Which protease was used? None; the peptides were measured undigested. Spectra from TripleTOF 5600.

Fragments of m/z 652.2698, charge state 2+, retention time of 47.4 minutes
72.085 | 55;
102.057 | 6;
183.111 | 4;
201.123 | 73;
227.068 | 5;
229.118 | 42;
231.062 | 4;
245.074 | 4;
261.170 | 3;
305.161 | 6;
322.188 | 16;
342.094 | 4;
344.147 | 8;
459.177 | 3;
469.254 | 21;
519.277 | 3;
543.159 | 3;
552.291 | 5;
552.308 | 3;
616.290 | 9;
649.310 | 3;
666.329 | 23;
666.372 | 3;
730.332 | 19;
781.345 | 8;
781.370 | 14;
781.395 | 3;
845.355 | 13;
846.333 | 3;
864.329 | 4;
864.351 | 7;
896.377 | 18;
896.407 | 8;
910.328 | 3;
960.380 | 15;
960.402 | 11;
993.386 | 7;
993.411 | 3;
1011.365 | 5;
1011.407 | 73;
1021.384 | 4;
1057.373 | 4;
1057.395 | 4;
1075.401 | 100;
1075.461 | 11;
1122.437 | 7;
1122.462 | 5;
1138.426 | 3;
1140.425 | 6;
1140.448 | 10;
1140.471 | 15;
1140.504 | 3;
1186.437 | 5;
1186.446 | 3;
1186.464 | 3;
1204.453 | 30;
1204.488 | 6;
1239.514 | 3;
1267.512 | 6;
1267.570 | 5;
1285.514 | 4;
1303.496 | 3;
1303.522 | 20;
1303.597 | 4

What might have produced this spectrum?
VEDDDNM[Oxidation]FRF (prob. 99%)

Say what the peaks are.
Imm-E 102.057, a2 201.123, ED-H2O internal 227.068, b2 229.118, DD internal 231.062, ED internal 245.074, y2-NH3 305.161, y2 322.188, b3 344.147, b4 459.177, y3 469.254, y4-CH4SO 552.291, y4 616.290, y5-CH4SO 666.329, y5 730.332, y6-CH4SO 781.370, y6 845.355, y7-CH4SO 896.377, y7 960.380, y8-CH4SO 1011.407, y8-H2O 1057.395, y8 1075.401, b9 1138.426, y9-CH4SO 1140.448, y9-H2O 1186.446, y9 1204.453, parent 1303.522